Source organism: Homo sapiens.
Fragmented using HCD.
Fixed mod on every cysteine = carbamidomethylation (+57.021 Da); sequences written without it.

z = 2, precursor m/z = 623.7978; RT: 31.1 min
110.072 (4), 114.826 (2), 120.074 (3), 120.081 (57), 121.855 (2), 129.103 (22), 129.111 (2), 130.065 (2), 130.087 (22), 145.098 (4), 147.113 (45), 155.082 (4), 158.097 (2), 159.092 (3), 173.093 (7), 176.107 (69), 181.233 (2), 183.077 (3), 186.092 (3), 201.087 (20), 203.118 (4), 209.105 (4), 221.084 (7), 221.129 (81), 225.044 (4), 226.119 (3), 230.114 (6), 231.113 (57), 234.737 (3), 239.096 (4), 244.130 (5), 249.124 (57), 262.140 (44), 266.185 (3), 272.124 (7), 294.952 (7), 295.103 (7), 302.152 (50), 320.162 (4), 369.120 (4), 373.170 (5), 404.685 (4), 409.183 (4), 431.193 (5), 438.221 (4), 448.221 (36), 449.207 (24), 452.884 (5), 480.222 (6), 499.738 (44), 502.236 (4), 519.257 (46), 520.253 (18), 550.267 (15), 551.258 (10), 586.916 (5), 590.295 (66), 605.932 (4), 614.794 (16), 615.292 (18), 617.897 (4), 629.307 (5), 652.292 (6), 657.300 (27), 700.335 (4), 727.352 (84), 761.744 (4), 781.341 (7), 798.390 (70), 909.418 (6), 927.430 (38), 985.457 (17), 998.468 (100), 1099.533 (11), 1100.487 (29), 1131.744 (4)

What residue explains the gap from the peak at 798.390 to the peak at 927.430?
Gap 129.040: glutamate (E), residue mass 129.043.

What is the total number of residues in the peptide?
It has 11 residues.

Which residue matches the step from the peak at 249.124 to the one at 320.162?
Delta = 71.038; match: alanine (A) (residue mass 71.037).

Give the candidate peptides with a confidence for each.
FTAEAHAAWDK
Reliability: 99%

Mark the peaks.
H immonium (110.07); F immonium (120.08); y1-18 (129.10); y1-17 (130.09); internal TA-28 (145.10); y1 (147.11); internal TA-18 (155.08); W immonium (159.09); internal TA (173.09); internal AE-18 (183.08); internal AE (201.09); internal AH (209.11); a2 (221.13); b2-18 (231.11); y2-18 (244.13); b2 (249.12); y2 (262.14); internal AEA (272.12); b3-18 (302.15); b3 (320.16); internal TAEA (373.17); internal AEAH (409.18); b4-18 (431.19); y3 (448.22); b4 (449.21); y9^2+ (499.74); b5-18 (502.24); y4 (519.26); y10^2+ (550.27); y5 (590.30); precursor-18^2+ (614.79); precursor-17^2+ (615.29); a6 (629.31); b6 (657.30); y6 (727.35); y7 (798.39); y8-18 (909.42); y8 (927.43); b9 (985.46); y9 (998.47); y10 (1099.53); b10 (1100.49)

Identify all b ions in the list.
b2, b3, b4, b6, b9 and b10.

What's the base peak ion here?
Ion: y9. m/z: 998.468. Corresponds to the last 9 residues (AEAHAAWDK), charge 1+.